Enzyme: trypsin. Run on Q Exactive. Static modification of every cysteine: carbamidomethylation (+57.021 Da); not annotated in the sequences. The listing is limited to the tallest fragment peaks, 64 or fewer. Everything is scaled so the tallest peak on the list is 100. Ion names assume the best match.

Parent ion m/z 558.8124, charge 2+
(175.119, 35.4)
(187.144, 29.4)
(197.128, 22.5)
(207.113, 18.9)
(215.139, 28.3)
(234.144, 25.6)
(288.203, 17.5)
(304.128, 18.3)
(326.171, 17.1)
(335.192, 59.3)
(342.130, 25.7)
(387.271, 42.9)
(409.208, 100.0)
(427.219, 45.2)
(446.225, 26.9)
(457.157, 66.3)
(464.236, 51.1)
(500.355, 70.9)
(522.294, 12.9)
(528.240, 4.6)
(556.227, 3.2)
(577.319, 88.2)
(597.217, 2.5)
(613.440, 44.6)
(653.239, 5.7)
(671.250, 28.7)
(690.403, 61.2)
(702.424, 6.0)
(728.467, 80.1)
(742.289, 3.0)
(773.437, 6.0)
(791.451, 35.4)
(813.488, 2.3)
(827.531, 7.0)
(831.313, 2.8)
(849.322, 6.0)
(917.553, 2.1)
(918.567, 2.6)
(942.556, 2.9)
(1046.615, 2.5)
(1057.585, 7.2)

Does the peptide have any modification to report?
Yes. To be listed: cyclisation to pyroglutamate on the N-terminus.

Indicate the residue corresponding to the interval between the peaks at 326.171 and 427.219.
The gap equals 101.048 and corresponds to threonine (T), which has a residue mass of 101.048.

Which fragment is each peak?
ion	m/z
y_2	234.144
y_3	335.192
y_4	464.236
y_5	577.319
y_6	690.403
y_7	791.451
b_3	326.171
b_4	427.219
y_4-H2O	446.225
y_7-H2O	773.437
b_4-H2O	409.208
b_5-H2O	522.294
internal TL-CO	187.144
internal TL-H2O	197.128
internal TL	215.139

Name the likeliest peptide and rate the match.
[Gln->pyro-Glu]-QTLTLLETSK
Probability correct: 99%

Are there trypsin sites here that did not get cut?
There are none.

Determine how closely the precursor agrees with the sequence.
The calculated value is m/z 558.8110, and the resulting error is +2.5 ppm.

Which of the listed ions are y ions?
y2, y3, y4, y5, y6 and y7.